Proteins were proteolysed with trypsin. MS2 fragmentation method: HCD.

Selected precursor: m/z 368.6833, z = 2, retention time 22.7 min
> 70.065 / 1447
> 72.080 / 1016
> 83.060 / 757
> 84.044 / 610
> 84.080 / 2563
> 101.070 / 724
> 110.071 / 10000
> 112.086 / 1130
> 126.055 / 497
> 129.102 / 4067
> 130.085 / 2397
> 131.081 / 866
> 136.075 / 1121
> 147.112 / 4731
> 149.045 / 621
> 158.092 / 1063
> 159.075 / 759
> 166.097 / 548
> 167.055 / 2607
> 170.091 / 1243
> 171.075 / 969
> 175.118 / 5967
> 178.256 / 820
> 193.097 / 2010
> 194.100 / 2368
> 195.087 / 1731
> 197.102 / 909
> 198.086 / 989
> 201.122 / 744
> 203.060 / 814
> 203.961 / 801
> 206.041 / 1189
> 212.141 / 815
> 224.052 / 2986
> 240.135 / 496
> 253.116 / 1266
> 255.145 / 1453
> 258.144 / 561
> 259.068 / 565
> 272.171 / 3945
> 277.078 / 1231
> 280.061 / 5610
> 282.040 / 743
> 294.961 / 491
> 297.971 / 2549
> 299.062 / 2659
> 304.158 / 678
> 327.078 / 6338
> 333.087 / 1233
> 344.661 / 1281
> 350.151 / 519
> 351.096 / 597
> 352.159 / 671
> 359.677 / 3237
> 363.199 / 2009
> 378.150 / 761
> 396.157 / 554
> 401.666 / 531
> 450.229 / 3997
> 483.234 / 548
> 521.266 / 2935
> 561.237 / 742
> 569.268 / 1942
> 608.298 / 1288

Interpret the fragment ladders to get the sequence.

Neutral mass 735.352 Da (precursor m/z 368.6833, 2+).

y ions: C-terminus first, starting mass water plus a proton (19.018):
y1 175.118: +156.100 = R
y3 363.199: +188.081 = possibly G + M, or S + T (order not shown)
y4 450.229: +87.030 = S
y5 521.266: +71.037 = A
y6 608.298: +87.032 = S
Delta mass, final y ion to intact peptide (MH+): 128.06 = Q

Result: QSAS<188.081>R, incomplete where a mass is shown.

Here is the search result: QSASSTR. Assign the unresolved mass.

188.081 Da is ST, whose residues add up to 188.080.
Its calculated mass is 735.351 Da, and the precursor gives 735.352.

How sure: 0.98
Fragment assignments: 175.118 = y1 +R, 363.199 = y3 +ST, 450.229 = y4 +S, 521.266 = y5 +A, 608.298 = y6 +S, 158.092 = y1-NH3, 198.086 = b2-H2O, 101.070 = a1, 359.677 = precursor-H2O(2+), 84.044 = Q-NH3 immonium, 112.086 = R-NH3 immonium